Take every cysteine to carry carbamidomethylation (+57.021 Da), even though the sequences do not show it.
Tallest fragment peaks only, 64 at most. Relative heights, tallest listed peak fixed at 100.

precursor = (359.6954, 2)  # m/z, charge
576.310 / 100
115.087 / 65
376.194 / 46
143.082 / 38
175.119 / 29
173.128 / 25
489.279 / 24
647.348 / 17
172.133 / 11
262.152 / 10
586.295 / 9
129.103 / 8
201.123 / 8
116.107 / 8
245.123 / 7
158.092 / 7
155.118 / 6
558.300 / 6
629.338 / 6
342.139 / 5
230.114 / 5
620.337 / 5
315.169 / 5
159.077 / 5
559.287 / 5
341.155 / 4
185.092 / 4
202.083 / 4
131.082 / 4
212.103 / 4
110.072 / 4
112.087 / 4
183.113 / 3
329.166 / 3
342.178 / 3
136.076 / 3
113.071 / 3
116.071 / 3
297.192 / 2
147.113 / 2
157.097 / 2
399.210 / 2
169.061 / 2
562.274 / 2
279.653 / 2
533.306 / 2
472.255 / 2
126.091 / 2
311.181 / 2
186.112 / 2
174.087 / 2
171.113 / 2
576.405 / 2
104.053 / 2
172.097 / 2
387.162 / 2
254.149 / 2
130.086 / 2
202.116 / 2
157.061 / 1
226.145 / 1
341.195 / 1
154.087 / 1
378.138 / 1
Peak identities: 175.119 y1 +R, 262.152 y2 +S, 376.194 y3 +N, 489.279 y4 +L, 576.310 y5 +S, 647.348 y6 +A, 143.082 b2 +AA, 230.114 b3 +S, 158.092 y1-NH3, 245.123 y2-NH3, 472.255 y4-NH3, 558.300 y5-H2O, 559.287 y5-NH3, 279.653 y5-H2O(2+), 629.338 y6-H2O, 315.169 y6-H2O(2+), 212.103 b3-H2O, 115.087 a2, 202.116 a3, 131.082 AS-CO internal, 159.077 AS internal, 173.128 SL-CO internal, 174.087 NS-CO internal, 183.113 SL-H2O internal, 201.123 SL internal, 202.083 NS internal, 112.087 imm R-NH3
Sequence: AASLNSR
Confidence: 0.99
Next best: -
Modifications: none | Monoisotopic mass: 717.3770 Da | Backbone bonds with an ion: 6 of 6 | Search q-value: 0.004 | Organism: Bos taurus | Measured neutral mass: 717.376 Da | Peptide ends: one end was not made by the enzyme

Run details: The study's record names Homo sapiens and Mus musculus. Sample conditions: strain: SH-SY5Y; material: SH-SY5Y cells differentiated into neurons; genotype: SACS knockout; treatment: anti-sacsin immunoprecipitation; extract: sacsin immunoprecipitation eluate; method: Q Exactive HF. Proteolytic enzyme: trypsin. MS2 fragmentation method: HCD.